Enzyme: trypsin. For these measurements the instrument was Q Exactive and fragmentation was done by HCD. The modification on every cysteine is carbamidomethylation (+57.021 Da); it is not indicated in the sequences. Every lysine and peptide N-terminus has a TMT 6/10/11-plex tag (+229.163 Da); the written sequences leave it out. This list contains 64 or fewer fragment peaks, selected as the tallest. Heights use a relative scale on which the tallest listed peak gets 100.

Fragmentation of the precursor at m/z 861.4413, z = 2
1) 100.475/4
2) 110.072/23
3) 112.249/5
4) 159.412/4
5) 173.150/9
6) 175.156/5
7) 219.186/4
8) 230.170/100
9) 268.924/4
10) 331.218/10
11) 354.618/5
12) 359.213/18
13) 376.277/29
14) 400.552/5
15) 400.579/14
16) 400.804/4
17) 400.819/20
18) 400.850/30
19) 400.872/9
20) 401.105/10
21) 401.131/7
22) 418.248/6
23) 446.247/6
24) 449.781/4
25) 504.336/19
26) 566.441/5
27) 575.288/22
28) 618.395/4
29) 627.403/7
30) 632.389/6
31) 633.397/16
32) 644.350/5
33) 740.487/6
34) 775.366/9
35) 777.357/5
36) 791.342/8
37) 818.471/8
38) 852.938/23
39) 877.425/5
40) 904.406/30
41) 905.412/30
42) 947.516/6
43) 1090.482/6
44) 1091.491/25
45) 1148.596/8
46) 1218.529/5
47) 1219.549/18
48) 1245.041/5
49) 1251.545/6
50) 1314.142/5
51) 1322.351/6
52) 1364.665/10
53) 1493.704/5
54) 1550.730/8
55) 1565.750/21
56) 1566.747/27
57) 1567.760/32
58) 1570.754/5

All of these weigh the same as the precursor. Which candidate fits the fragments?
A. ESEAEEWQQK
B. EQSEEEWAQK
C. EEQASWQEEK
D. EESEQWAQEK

Answer: A (ESEAEEWQQK).

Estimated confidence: very strong, 99%
Annotation: 230.170 (whole tag), 331.218 (a1), 359.213 (b1), 376.277 (y1), 418.248 (a2), 446.247 (b2), 504.336 (y2), 575.288 (b3), 632.389 (y3), 775.366 (b5), 818.471 (y4), 852.938 (p-NH3^2), 904.406 (b6), 905.412 (b6 13C), 947.516 (y5), 1090.482 (b7), 1218.529 (b8)